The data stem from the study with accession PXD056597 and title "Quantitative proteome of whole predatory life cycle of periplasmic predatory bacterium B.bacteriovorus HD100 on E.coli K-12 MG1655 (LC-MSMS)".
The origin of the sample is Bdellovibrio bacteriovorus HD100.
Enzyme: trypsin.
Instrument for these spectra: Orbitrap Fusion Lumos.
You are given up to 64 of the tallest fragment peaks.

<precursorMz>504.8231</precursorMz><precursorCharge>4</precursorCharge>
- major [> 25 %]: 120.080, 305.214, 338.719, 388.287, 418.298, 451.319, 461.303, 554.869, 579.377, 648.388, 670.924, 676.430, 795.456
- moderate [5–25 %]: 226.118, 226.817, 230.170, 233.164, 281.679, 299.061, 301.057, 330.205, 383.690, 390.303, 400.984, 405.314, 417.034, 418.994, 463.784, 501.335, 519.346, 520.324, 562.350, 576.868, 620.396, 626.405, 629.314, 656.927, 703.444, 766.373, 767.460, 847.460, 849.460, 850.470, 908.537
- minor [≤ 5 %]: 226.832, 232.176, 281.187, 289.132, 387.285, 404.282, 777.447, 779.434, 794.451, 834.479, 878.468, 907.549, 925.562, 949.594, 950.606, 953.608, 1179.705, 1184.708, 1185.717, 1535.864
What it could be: {"(tmtpro)-ITEFIK(tmtpro)PQK(tmtpro)": "99%"}
Modified residues: a TMTpro tag on the N-terminus, a TMTpro tag on K6 and a TMTpro tag on K9
Matched intensity: 66%
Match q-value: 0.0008
Source protein: Ribosome-binding ATPase YchF (ychF, Q6MJR2)
Position in protein: 54-62
Protein's organism: Bdellovibrio bacteriovorus
Precursor neutral mass: 2015.263 Da
Order not shown by the fragments: none
Matched peaks: 648.388: b3 | 676.430: y3 | 795.456: b4 | 305.214: intact tag | 338.719: y3++ | 451.319: y1 | 120.080: Imm-F | 670.924: b6++ | 418.298: b1 | 579.377: y2 | 554.869: y4++ | 519.346: b2 | 767.460: a4 | 562.350: y2-NH3 | 330.205: y3-NH3++ | 501.335: b2-H2O | 620.396: a3 | 390.303: a1 | 226.118: int. PQ | 908.537: b5 | 281.679: y2-NH3++ | 777.447: b4-H2O